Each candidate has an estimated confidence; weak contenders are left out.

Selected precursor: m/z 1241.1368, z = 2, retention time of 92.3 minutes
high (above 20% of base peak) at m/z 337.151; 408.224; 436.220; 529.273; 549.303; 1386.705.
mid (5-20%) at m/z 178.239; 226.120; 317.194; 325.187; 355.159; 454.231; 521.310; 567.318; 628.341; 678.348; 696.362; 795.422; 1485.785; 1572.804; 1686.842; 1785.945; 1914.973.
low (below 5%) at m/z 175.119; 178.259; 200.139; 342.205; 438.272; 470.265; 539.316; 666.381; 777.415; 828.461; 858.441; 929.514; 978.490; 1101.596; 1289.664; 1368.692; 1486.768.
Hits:
1. EPQVIEVNSVPGMTATSLVPDAAR (99%)
Theoretical neutral mass: 2480.2581 Da
Precursor error: +0.4 ppm
Share of listed intensity explained: 89%
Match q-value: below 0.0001
Fragment assignments:
  1386.71 y14
  337.15 b3-H2O
  436.22 b4-H2O
  529.27 y5
  549.30 b5-H2O
  317.19 y3
  1686.84 y17
  678.35 b6-H2O
  1914.97 y19
  567.32 b5
  454.23 b4
  226.12 int. PQ
  696.36 b6
  325.19 int. PQV
  1572.80 y16
  1485.79 y15
  1785.95 y18
  628.34 y6
  795.42 b7
  355.16 b3
  978.49 b9-H2O
  438.27 int. PQVI
  1101.60 y11
  175.12 y1
  342.21 int. VIE
  828.46 y8
  1368.69 y14-H2O
  929.51 y9
  1289.66 y13
  666.38 int. PQVIEV
  470.27 int. QVIE
  777.42 b7-H2O

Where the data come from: Biological source: Moorella thermoacetica ATCC 39073. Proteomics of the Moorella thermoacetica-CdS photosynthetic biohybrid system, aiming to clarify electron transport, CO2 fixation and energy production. Conditions of this sample: strain: ATCC 39073. Digestion: trypsin. Note that the data were acquired on Orbitrap Fusion Lumos with HCD fragmentation.